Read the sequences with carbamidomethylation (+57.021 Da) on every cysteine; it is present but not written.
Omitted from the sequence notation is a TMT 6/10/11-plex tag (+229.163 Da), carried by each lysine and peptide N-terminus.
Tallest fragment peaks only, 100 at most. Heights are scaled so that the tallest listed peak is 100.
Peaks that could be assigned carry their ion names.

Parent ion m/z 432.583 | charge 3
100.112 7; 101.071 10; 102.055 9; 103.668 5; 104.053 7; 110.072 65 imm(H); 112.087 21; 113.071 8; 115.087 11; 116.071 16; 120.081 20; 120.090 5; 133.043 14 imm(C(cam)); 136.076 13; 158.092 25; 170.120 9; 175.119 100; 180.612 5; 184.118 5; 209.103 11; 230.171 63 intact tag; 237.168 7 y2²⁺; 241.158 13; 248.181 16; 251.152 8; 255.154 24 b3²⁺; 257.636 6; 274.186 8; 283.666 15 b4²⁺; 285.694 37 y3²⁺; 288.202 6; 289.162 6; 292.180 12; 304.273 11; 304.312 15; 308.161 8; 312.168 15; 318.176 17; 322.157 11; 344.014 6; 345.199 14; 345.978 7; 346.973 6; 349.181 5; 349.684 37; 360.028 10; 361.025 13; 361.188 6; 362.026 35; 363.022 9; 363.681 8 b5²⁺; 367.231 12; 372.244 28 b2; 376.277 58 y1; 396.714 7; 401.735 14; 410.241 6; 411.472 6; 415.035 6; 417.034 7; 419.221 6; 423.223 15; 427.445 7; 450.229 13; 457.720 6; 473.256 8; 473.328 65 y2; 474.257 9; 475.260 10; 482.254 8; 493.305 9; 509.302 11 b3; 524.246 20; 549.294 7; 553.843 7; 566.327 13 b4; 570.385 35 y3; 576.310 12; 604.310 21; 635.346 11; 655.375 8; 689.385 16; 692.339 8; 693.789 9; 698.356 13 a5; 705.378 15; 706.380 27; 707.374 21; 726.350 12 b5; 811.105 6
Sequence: AAHGCPPK
P(correct): 0.99
Formula: C51[13C]8H96N14[15N]2O14S | Monoisotopic mass: 1294.7222 Da | Backbone bonds with an ion: 6 of 7 | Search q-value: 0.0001 | Neutral mass: 1294.727 Da | Order not shown by the fragments: A1-A2

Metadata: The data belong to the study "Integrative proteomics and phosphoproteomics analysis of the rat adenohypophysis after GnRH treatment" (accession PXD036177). The sample was taken from Rattus norvegicus. Experimental condition: material: adenohypophysis; multiplexed conditions: negative control and GnRH (gonadorelin) treated. The enzyme used for digestion was trypsin. MS/MS on Q Exactive HF, fragmentation by HCD.